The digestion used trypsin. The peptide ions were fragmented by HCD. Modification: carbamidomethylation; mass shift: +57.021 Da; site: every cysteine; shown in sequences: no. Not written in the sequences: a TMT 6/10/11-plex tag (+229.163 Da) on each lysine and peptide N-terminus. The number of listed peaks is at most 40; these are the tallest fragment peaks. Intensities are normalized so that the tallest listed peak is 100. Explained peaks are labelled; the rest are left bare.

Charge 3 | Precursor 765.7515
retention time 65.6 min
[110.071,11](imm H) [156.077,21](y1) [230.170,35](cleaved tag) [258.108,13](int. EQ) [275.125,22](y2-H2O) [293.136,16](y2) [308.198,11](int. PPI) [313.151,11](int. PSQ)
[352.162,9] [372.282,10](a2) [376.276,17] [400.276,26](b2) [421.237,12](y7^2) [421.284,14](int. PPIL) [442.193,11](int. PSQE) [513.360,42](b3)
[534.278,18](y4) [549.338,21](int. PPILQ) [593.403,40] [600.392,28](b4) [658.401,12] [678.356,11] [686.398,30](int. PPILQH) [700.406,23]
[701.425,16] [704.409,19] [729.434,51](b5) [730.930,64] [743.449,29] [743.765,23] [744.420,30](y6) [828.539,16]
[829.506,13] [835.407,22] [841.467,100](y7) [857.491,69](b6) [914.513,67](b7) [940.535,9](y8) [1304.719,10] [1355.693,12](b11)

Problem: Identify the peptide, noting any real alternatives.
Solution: GIISEQGPSQEVPPILQHH (confidence 0.90)